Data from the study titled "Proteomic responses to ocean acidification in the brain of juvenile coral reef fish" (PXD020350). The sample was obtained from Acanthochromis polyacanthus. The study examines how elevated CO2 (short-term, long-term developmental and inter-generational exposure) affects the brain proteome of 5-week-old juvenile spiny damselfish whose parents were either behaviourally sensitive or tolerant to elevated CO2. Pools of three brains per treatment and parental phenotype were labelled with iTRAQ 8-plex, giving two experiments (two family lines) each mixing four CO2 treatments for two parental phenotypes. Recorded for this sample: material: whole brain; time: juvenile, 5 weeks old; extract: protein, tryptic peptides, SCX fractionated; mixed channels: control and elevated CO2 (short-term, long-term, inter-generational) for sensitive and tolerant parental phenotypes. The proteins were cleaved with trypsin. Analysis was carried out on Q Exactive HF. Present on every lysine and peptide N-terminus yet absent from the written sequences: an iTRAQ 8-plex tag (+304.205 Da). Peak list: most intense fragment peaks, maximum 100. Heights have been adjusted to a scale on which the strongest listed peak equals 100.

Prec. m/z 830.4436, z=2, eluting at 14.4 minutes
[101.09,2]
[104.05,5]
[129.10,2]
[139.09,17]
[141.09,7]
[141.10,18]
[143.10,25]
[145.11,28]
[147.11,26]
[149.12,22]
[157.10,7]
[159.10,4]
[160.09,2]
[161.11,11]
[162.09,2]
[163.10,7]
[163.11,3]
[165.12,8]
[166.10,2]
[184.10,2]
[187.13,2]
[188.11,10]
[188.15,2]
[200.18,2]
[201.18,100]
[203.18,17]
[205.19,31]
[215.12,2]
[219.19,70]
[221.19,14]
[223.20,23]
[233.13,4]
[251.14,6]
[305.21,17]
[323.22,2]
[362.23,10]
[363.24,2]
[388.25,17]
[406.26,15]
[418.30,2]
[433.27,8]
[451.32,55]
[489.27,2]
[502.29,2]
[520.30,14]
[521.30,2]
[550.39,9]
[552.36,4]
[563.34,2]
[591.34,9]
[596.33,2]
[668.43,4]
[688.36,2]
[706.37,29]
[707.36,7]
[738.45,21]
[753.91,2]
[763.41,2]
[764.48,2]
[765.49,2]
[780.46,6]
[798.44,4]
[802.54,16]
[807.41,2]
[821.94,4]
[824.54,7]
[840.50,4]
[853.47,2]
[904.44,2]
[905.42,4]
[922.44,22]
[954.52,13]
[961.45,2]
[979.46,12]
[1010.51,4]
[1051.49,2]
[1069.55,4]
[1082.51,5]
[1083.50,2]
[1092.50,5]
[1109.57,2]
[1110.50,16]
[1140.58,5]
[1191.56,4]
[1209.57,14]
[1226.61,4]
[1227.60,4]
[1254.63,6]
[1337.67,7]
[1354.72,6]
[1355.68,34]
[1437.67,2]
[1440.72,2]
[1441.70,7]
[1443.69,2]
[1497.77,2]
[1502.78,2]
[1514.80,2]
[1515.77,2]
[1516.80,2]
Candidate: TNADTDGMVK
Match probability: 0.99
PTMs: only the fixed ones
Molecular formula: C55[13C]14H118N18[15N]2O24S
Fragment annotation: y1 = 451.32 | y2 = 550.39 | y4 = 738.45 | y5 = 853.47 | y6 = 954.52 | y7 = 1069.55 | y8 = 1140.58 | y9 = 1254.63 | b1 = 406.26 | b2 = 520.30 | b3 = 591.34 | b4 = 706.37 | b5 = 807.41 | b6 = 922.44 | b7 = 979.46 | b8 = 1110.50 | b9 = 1209.57 | b2-18 = 502.29 | b4-18 = 688.36 | b6-18 = 904.44 | b6-17 = 905.42 | b7-18 = 961.45 | b8-18 = 1092.50 | b9-18 = 1191.56 | a3 = 563.34 | a8 = 1082.51 | p-17^2 = 821.94 | M immonium = 104.05 | cleaved tag = 305.21